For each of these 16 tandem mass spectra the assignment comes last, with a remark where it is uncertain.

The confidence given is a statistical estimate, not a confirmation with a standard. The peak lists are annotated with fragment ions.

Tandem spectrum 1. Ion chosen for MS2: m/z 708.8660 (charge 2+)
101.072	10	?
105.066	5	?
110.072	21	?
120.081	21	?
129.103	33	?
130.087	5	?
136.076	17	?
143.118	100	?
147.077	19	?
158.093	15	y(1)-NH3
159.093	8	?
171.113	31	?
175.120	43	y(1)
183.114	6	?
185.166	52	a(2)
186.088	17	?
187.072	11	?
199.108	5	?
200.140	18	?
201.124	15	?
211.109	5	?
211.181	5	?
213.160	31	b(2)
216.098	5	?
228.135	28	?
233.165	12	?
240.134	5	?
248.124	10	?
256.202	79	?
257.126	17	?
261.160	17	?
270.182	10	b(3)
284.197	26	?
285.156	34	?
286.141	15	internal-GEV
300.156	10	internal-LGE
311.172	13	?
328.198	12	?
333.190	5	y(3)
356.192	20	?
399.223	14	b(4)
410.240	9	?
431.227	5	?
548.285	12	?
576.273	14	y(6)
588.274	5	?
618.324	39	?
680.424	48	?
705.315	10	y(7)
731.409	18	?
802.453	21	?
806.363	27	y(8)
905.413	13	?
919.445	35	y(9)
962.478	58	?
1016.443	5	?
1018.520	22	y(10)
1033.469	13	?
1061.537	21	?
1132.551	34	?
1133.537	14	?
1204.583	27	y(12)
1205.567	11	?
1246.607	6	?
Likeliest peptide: VLGEVLTEGGEGTR
ID confidence: 99%
Lower-ranked matches: -
Share of listed intensity explained: 26%
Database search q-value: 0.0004

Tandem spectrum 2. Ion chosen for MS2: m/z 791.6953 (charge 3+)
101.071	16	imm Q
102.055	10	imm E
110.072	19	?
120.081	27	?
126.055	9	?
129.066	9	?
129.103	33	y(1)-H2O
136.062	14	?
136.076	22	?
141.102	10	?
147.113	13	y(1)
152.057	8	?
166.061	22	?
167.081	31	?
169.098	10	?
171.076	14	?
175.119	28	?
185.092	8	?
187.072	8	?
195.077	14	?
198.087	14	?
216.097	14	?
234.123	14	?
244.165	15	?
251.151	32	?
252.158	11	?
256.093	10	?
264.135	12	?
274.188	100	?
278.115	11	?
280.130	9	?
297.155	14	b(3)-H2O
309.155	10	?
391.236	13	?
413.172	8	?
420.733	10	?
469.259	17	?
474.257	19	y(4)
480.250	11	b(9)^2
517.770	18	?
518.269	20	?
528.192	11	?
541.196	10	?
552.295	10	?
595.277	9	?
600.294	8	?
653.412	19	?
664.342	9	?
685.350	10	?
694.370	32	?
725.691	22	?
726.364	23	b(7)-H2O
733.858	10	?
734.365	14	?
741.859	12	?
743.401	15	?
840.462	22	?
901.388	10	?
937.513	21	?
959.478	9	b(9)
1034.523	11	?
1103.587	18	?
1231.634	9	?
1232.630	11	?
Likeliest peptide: KADQTLSNTLGGAVDSSSS[Phospho]PTEK
ID confidence: 20%
Lower-ranked matches: KADQTLSNTLGGAVDS[Phospho]SSSPTEK, 20%; KADQTLSNTLGGAVDSS[Phospho]SSPTEK, 10%; KADQTLSNTLGGAVDSSS[Phospho]SPTEK, 5%
The doubt is over which residue is modified.

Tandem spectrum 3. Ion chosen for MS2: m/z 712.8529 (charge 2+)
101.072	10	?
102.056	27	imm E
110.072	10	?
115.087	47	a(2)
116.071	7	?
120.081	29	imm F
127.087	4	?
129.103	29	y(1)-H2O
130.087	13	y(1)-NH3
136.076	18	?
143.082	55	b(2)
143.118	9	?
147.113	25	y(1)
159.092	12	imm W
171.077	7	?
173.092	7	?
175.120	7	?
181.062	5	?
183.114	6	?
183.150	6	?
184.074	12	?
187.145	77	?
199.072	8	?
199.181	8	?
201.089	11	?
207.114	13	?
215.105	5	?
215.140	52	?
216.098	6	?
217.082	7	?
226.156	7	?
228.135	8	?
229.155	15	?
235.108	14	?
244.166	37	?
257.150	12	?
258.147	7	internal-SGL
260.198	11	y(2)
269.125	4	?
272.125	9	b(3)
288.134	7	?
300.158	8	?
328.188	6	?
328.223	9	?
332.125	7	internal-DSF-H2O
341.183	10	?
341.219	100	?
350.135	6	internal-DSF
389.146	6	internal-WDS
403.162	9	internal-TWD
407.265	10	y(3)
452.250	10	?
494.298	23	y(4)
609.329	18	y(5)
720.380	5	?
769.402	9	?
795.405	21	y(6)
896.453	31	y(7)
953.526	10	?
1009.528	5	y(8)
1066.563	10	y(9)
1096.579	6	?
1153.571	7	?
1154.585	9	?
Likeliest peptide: AAESGLTWDSFLK
ID confidence: 99%
Lower-ranked matches: -
Share of listed intensity explained: 41%
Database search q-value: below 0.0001

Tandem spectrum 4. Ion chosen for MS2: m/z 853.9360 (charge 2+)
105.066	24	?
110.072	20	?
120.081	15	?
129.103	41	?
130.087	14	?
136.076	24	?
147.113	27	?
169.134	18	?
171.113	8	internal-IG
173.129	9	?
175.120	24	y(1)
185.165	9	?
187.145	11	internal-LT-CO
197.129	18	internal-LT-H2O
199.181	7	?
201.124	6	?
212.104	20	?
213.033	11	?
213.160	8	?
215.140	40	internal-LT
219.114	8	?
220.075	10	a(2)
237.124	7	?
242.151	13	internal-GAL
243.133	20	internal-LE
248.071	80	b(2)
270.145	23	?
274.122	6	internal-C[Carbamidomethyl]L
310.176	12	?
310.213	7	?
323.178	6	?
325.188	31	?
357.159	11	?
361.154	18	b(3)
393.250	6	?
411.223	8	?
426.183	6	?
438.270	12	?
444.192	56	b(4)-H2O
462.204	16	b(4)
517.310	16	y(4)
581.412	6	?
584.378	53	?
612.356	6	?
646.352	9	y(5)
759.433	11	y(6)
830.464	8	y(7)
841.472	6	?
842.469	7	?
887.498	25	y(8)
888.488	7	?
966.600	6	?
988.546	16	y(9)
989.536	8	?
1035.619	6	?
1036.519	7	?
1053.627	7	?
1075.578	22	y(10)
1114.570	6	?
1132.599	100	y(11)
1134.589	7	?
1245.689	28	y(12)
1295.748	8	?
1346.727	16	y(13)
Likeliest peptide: SC[Carbamidomethyl]LTIGSTGALEQTLR
ID confidence: 99%
Lower-ranked matches: -
Share of listed intensity explained: 52%
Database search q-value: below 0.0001

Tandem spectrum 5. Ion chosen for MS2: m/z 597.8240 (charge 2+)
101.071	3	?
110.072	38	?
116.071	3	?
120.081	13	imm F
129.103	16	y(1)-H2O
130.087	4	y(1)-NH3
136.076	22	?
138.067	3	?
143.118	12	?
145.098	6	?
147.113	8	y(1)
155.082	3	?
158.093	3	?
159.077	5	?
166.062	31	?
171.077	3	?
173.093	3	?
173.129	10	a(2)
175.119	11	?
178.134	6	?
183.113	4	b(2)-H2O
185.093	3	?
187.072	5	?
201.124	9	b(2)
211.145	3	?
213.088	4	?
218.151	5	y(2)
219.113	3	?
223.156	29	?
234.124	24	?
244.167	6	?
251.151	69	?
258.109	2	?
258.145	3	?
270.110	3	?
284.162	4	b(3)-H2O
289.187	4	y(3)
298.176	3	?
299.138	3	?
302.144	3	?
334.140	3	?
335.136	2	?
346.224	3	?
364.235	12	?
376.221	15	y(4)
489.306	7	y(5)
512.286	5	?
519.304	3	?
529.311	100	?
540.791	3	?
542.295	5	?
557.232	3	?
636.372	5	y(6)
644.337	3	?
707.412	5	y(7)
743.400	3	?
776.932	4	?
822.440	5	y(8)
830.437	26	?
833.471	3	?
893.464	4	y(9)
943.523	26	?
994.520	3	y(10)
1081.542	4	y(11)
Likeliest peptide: ISTADAFISAAK
ID confidence: 99%
Lower-ranked matches: -
Share of listed intensity explained: 20%
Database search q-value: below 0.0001

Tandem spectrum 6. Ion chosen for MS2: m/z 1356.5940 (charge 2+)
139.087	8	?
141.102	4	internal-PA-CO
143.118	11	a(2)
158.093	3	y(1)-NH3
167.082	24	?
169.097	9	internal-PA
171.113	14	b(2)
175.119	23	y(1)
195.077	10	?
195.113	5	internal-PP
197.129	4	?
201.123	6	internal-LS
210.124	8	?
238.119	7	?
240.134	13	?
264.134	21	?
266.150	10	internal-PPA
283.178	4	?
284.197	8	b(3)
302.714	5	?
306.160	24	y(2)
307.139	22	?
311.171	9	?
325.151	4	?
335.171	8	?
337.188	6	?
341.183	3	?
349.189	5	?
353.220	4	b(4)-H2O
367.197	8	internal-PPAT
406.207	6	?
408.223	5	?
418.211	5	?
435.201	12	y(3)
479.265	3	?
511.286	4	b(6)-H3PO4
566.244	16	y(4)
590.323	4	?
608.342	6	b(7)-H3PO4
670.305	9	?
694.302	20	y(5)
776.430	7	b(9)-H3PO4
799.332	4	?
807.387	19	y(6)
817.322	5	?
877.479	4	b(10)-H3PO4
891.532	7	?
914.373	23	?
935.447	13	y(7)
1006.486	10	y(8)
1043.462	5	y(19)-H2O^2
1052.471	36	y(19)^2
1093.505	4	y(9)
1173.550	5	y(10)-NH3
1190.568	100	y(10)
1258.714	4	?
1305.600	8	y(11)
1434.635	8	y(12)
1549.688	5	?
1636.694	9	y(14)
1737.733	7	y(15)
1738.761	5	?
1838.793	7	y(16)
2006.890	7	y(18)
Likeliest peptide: GILSAS[Phospho]PPATTSDEDPSAQLQMEMR
ID confidence: 80%
Lower-ranked matches: GILS[Phospho]ASPPATTSDEDPSAQLQMEMR, 20%
The doubt is over which residue is modified.

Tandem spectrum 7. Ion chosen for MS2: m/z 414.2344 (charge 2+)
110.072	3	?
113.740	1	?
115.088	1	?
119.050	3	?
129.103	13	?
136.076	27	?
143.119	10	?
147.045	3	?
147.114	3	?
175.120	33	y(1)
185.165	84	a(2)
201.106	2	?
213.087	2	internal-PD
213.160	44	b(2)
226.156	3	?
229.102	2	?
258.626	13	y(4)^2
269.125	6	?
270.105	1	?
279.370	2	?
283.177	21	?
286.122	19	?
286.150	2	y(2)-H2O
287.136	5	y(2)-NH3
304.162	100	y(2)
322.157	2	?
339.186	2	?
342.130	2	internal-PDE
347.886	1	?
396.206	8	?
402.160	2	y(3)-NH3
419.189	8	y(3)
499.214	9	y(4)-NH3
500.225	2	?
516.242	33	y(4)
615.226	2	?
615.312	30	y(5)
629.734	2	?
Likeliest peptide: VIVPDER
ID confidence: 99%
Lower-ranked matches: -
Share of listed intensity explained: 72%
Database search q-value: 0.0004

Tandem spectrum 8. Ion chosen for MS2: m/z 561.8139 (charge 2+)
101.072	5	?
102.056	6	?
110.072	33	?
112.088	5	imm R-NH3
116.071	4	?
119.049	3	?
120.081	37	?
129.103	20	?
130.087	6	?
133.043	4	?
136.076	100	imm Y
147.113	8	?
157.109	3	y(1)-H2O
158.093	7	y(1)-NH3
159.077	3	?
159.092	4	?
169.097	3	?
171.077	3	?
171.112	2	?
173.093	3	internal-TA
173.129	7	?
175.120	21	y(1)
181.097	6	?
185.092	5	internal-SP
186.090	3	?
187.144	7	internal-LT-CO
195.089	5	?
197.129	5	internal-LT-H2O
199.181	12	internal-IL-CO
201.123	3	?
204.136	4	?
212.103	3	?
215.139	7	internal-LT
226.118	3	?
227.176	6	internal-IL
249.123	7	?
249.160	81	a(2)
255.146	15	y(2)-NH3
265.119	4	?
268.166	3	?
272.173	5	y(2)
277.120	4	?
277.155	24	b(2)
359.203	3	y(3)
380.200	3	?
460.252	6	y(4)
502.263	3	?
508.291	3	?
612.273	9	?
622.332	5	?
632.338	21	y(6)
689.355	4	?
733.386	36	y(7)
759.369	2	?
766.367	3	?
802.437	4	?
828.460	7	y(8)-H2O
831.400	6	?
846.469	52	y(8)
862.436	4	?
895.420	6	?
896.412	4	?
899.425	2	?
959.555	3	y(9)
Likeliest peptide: YILTATTSPR
ID confidence: 99%
Lower-ranked matches: -
Share of listed intensity explained: 63%
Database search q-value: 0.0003

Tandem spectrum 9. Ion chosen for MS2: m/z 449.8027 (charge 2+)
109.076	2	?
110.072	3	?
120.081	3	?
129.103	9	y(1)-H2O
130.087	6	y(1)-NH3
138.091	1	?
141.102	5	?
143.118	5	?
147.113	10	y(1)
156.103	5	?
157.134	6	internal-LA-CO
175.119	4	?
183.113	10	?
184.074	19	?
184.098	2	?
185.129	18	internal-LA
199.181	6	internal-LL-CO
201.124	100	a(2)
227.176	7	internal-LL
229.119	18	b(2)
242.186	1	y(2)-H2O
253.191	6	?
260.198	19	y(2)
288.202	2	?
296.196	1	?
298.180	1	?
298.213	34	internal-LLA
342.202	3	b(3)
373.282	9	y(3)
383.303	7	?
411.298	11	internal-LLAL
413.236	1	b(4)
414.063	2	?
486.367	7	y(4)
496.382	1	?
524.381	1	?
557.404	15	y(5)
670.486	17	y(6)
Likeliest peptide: DLLALLLK
ID confidence: 99%
Lower-ranked matches: -
Share of listed intensity explained: 79%
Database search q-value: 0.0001

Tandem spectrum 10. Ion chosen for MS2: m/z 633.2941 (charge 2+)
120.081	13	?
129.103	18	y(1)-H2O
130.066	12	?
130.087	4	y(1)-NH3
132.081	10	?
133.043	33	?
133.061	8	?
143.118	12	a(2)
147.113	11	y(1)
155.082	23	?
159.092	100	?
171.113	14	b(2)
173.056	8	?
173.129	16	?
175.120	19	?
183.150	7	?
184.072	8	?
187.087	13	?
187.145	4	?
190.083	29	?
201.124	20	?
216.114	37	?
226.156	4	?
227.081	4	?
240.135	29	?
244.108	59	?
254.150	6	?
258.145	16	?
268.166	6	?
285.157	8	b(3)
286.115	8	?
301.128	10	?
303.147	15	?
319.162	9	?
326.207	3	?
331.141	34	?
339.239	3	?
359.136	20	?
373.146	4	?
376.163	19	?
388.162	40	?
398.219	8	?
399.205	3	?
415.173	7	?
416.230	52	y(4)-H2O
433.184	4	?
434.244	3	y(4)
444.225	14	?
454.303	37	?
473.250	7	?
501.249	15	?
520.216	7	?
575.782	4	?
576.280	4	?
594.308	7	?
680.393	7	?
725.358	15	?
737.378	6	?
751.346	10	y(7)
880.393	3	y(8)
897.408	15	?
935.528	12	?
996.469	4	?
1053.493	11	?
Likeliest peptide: VANTEGMEGMVK
ID confidence: 90%
Lower-ranked matches: -
Share of listed intensity explained: 14%
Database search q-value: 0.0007

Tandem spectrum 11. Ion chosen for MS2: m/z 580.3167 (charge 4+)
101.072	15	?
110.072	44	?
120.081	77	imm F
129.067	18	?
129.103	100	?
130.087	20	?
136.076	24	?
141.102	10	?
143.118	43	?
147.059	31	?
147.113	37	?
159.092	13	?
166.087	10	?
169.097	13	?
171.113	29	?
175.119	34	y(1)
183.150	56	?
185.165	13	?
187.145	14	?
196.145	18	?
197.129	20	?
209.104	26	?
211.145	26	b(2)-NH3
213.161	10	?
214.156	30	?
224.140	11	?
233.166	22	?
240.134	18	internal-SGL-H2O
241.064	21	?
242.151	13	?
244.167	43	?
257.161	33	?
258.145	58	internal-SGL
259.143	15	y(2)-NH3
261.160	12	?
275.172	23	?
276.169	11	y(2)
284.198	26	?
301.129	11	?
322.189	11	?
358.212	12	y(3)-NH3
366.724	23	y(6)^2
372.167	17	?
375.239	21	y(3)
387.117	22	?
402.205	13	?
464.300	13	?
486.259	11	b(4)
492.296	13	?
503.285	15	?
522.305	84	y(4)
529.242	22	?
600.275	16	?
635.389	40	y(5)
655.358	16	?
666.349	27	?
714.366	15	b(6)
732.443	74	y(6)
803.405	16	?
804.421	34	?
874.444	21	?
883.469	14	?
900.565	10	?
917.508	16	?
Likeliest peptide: KVEEVEKPTMSASGLPLFVTR
ID confidence: 90%
Lower-ranked matches: -
Share of listed intensity explained: 32%
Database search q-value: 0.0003

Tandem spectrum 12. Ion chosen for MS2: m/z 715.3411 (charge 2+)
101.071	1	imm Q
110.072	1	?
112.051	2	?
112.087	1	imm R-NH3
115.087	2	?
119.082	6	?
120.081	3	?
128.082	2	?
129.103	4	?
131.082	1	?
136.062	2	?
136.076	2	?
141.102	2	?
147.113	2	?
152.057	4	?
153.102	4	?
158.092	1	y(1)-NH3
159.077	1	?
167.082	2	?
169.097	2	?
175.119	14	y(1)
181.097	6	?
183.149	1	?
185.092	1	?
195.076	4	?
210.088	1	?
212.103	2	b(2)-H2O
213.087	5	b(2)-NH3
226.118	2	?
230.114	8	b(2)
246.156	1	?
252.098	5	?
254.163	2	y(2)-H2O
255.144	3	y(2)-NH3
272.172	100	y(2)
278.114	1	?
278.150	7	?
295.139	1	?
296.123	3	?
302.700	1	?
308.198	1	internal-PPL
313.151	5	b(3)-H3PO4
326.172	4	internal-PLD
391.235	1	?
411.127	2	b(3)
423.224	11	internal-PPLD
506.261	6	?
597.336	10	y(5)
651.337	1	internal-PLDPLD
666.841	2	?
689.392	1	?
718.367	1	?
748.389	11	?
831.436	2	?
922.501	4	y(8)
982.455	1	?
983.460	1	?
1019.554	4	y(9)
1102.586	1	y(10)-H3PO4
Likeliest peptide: TQT[Phospho]PPLDPLDPR
ID confidence: 99%
Lower-ranked matches: -
Share of listed intensity explained: 64%
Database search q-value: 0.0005

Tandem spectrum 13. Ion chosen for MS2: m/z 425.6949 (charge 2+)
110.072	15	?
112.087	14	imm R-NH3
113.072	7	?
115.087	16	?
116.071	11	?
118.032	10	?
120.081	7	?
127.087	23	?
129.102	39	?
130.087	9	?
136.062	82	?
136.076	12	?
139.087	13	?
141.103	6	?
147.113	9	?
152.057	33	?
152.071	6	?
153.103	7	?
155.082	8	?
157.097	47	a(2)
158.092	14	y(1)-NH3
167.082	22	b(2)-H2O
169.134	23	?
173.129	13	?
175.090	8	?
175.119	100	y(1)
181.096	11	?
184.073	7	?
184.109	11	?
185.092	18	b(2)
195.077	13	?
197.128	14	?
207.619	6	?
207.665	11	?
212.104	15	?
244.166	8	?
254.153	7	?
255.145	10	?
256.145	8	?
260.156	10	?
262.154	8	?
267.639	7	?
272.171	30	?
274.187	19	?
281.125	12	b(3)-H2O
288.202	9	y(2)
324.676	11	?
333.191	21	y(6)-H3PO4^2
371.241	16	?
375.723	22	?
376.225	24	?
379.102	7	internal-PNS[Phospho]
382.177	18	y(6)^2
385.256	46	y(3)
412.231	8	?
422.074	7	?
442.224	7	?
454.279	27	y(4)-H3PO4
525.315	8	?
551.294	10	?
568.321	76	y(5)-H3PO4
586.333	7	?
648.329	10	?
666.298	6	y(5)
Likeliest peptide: SPNS[Phospho]PLR
ID confidence: 99%
Lower-ranked matches: -
Share of listed intensity explained: 39%
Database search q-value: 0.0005

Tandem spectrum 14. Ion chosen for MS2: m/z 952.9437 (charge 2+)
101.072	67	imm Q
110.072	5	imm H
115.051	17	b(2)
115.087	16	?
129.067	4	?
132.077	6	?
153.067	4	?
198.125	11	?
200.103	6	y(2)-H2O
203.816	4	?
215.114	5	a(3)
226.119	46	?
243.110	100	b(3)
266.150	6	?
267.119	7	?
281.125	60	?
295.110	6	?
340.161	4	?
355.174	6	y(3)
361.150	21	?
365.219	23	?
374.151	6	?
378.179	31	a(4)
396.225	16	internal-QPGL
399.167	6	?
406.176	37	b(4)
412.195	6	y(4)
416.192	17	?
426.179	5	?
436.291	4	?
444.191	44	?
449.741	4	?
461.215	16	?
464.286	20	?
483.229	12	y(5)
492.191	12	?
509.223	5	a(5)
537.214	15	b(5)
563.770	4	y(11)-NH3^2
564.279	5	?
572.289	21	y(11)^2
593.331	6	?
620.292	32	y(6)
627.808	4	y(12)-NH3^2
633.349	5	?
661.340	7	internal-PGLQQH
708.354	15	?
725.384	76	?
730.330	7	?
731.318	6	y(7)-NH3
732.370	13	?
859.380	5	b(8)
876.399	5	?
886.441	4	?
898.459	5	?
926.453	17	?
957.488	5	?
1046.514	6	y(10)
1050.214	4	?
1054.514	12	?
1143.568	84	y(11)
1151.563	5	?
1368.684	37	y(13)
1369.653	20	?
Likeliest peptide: GGQYMPQPGLQQHAGHQA
ID confidence: 99%
Lower-ranked matches: -
Share of listed intensity explained: 49%
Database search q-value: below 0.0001

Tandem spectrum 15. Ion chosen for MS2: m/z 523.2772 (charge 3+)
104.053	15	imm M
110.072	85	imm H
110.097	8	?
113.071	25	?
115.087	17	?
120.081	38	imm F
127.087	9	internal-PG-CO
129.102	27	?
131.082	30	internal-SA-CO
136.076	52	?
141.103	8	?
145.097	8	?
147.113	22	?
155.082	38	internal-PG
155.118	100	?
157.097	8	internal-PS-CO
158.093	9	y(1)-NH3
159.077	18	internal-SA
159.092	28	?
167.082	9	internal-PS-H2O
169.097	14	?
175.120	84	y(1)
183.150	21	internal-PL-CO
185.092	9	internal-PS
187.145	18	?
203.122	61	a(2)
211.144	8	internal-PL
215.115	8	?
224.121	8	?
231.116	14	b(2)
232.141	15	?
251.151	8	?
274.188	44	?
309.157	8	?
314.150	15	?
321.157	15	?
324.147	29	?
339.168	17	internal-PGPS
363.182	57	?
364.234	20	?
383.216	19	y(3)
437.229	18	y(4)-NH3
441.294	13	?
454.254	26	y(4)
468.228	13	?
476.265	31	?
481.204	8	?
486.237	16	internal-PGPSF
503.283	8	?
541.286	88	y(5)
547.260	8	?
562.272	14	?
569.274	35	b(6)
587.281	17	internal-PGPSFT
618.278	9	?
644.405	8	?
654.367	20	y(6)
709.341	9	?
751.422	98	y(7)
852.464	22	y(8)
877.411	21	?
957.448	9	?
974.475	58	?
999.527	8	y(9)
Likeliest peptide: VMPGPSFTPLSAAHR
ID confidence: 90%
Lower-ranked matches: -
Share of listed intensity explained: 52%
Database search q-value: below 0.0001

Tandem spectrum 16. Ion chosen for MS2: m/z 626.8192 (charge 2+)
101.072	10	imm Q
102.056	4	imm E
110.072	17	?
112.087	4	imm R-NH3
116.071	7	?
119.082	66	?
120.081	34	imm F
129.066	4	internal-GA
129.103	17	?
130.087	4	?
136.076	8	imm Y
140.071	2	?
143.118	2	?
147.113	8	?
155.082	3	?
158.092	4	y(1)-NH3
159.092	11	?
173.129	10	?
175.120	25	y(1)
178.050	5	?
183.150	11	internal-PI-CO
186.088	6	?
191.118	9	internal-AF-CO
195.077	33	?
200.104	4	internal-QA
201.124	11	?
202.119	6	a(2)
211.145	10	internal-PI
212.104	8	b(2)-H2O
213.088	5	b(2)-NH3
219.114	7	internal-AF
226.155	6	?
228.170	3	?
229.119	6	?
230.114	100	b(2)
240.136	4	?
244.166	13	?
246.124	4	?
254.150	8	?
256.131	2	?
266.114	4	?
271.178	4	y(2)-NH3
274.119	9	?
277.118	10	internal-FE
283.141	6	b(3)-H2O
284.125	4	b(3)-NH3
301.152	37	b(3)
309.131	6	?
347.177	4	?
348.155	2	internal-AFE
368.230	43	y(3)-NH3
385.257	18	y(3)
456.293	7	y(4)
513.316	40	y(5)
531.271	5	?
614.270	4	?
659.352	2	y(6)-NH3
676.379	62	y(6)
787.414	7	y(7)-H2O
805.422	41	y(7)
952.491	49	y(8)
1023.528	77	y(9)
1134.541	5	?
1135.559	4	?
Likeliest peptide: TQAFEYGAPIR
ID confidence: 99%
Lower-ranked matches: -
Share of listed intensity explained: 70%
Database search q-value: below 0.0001

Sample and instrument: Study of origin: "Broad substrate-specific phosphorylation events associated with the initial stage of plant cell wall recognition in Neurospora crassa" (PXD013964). Taxon: Neurospora crassa. Digestion of the proteins employed trypsin. Acquired on Q Exactive.